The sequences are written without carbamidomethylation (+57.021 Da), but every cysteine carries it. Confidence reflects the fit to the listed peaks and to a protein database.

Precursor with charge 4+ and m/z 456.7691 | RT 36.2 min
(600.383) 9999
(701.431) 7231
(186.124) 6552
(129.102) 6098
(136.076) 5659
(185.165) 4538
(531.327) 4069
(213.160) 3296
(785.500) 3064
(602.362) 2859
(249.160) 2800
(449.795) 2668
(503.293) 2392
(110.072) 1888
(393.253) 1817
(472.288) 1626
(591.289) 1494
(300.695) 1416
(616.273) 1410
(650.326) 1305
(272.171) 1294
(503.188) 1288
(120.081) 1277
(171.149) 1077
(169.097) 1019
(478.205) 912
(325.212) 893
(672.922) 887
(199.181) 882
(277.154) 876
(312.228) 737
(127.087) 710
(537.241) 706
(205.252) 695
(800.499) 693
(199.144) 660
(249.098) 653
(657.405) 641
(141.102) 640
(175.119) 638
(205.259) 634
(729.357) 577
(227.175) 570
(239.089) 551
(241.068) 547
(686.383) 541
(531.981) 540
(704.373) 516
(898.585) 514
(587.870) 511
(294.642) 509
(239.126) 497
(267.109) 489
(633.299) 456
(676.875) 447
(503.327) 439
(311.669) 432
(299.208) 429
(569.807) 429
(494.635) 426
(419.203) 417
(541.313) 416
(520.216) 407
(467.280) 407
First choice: NVEHGIIYIGKPSLRK - 99%
Chemical formula: C83H138N24O22
Mass error: +3.0 ppm
Intensity explained: 55%
Bond coverage: 9 of 15
Measured neutral mass: 1823.047 Da
Order not fixed by the main ion series: N1-E3, G10-K11, S13-K16
Fragment matches: {"y4": 503.327, "y5": 600.383, "y5++": 300.695, "y7": 785.500, "y7++": 393.253, "y8": 898.585, "y8++": 449.795, "y9++": 531.327, "y10++": 587.870, "y12++": 672.922, "y13+++": 494.635, "b5": 537.241, "b6": 650.326, "y1-H2O": 129.102, "b5-NH3": 520.216, "b6-NH3": 633.299, "a2": 186.124, "int II-CO": 199.181, "int II": 227.175, "int EH-H2O": 249.098, "int IY-CO": 249.160, "int EH": 267.109, "int IY": 277.154, "int IGK": 299.208, "H immonium": 110.072, "Y immonium": 136.076}

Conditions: organism=Homo sapiens. Experimental condition: strain: HEK293; material: cells; method: SILAC labelling; fraction: 04. Peptides were produced with trypsin as the protease. Fragmented by HCD.